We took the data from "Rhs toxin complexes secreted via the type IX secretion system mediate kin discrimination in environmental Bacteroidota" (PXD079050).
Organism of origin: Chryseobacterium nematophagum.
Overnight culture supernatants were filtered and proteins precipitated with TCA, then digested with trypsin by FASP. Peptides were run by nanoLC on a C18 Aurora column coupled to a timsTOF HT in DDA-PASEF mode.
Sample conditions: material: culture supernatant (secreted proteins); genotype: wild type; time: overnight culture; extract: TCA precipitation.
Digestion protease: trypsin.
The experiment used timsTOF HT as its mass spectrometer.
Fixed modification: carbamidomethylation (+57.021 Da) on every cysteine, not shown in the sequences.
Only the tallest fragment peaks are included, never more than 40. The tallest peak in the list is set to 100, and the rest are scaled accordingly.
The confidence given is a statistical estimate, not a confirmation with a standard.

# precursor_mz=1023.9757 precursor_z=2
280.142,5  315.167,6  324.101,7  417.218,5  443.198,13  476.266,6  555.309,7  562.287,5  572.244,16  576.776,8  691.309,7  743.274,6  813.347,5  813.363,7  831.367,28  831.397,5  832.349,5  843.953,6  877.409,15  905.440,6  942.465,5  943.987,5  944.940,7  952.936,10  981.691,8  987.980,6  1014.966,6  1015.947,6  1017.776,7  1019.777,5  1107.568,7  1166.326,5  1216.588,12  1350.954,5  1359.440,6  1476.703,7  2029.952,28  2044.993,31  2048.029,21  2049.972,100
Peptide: AAHYESTAPEIWEQTEGK (0.90)
Modifications: none | Elemental formula: C90H131N23O32 | Precursor error: +1.9 ppm | Matched intensity: 28% | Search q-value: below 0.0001 | Protein match: Pyridoxal-phosphate dependent enzyme (D1631_07835, A0A3M7TI18) | Protein positions: 156-173 | Species: Chryseobacterium nematophagum | Residues the ladder does not order: S6-A8, P9-I11, W12-E13, Q14-K18
Assignments:
280.142	b3+
315.167	y3-H2O+
443.198	b4+
562.287	y5+
572.244	b5+
576.776	b11-H2O++
813.347	b8-H2O+
831.367	b8+
877.409	y7+
952.936	y16++
1014.966	precursor-H2O++
1216.588	y10+